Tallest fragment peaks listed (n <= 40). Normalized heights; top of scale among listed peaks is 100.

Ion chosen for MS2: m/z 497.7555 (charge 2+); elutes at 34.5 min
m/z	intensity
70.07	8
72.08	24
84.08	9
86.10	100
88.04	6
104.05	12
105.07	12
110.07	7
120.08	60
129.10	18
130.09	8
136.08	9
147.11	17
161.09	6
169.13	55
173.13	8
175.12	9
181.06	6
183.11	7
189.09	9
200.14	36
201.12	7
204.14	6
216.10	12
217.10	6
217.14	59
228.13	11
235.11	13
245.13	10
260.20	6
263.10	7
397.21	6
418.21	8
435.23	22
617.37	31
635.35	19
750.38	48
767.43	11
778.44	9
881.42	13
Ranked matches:
  LMDSLPYR (confidence 0.99)
Molecular formula: C44H71N11O13S | Calculated mass: 993.4954 Da | Cleavages seen: 5 of 7 | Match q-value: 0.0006 | From protein: Glutathione S-transferase (PSYICH_LOCUS8846, A0A9P0GFW6) | Taxon: Psylliodes chrysocephalus
Explained peaks:
* 70.07 = P immonium
* 86.10 = L/I immonium
* 88.04 = D immonium
* 104.05 = M immonium
* 136.08 = Y immonium
* 173.13 = int(SL-CO)
* 175.12 = y1
* 183.11 = int(SL-H2O)
* 201.12 = int(SL)
* 217.14 = a2
* 245.13 = b2
* 418.21 = y3-NH3
* 435.23 = y3
* 635.35 = y5
* 750.38 = y6
* 881.42 = y7

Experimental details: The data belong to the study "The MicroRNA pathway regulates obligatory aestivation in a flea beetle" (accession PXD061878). organism=Psylliodes chrysocephalus. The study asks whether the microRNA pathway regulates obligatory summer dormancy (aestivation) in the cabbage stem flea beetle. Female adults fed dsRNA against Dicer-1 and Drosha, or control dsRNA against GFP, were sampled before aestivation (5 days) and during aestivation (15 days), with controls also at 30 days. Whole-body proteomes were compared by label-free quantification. Sample details: material: whole body, adult females (pool of 4). Digestion protease: trypsin. Tandem mass spectra were obtained on Q Exactive by means of HCD fragmentation.